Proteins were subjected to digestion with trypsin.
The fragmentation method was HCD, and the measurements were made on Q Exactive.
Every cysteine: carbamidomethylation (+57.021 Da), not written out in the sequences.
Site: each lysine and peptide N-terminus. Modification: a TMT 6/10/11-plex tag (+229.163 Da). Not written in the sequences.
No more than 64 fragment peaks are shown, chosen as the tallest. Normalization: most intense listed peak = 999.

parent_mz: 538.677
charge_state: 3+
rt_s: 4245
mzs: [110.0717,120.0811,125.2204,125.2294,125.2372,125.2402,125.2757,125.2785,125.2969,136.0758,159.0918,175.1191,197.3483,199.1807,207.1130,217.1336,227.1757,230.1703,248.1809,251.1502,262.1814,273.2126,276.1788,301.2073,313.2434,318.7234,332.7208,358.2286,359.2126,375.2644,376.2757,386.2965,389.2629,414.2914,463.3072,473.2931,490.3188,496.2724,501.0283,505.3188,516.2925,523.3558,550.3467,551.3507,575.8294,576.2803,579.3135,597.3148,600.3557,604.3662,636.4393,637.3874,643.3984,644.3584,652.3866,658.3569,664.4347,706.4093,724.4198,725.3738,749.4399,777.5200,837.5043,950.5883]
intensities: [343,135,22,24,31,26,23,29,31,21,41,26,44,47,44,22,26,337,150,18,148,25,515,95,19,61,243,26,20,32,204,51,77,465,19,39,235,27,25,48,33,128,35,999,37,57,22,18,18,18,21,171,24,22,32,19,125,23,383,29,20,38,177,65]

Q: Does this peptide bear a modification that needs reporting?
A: No reportable modification.

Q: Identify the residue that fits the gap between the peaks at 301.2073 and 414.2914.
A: The distance between the peaks is 113.0841, which fits the residue mass of leucine or isoleucine (L/I), 113.0841.

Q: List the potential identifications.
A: ALHILLSFNK (99%)

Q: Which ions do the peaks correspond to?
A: 110.0717 = H immonium, 120.0811 = F immonium, 199.1807 = int(IL-CO), 227.1757 = int(IL), 230.1703 = tag ion, 251.1502 = int(LH), 273.2126 = a1, 276.1788 = b3++, 301.2073 = b1, 332.7208 = b4++, 376.2757 = y1, 386.2965 = a2, 389.2629 = b5++, 414.2914 = b2, 473.2931 = y2-NH3, 490.3188 = y2, 523.3558 = a3, 551.3507 = b3, 636.4393 = a4, 637.3874 = y3, 664.4347 = b4, 706.4093 = y4-H2O, 724.4198 = y4, 777.5200 = b5, 837.5043 = y5, 950.5883 = y6

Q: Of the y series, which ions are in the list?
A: y1, y2, y3, y4, y5 and y6.